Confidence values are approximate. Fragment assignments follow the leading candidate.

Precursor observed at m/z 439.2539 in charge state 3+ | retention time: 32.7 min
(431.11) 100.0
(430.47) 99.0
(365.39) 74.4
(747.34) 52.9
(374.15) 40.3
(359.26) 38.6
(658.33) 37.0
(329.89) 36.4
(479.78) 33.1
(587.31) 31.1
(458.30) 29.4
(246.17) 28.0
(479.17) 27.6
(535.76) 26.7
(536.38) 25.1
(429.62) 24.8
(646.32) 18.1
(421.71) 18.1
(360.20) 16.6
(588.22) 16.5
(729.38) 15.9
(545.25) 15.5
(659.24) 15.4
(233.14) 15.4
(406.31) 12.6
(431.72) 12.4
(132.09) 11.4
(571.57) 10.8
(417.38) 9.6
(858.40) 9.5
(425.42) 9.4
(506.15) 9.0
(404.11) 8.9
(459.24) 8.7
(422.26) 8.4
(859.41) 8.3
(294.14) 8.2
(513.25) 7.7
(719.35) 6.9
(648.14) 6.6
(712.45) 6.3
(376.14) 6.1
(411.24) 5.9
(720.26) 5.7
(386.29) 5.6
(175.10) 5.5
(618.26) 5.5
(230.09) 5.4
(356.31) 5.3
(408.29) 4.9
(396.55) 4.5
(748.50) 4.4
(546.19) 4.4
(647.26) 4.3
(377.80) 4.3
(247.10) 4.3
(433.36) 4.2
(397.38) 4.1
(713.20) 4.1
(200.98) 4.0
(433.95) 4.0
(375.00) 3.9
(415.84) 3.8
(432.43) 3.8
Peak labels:
175.10,y1
246.17,y2
359.26,y3
458.30,y4
587.31,y5
294.14,y5^2
329.89,y6^2
386.29,y7^2
545.25,b3
729.38,b5
365.39,b5^2
858.40,b6
429.62,b6^2
479.17,b7^2
535.76,b8^2
571.57,b9^2
356.31,b5-H2O^2
658.33,y6 or b4
459.24,y4 isotope
546.19,b3 isotope
Ranking:
- [TMT6plex]-DAEIAEVLAR (99%)
Chemical formula: C54[13C]4H99N14[15N]O19 | Precursor error: +4.0 ppm | Explained intensity: 40% | Protein's organism: Escherichia coli | Precursor neutral mass: 1314.740 Da | Termini: one end was not made by the enzyme | Order not fixed by the main ion series: D1-E3

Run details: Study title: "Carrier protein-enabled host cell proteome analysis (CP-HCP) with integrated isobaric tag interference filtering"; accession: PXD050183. Sample origin: Escherichia coli. Sample conditions: strain: DH5-alpha; material: cell lysate digest; medium: LB broth. Peptides were produced with trypsin as the protease. Acquired on Orbitrap Fusion with CID. Fragment masses are of low resolution, good to about 0.5 m/z.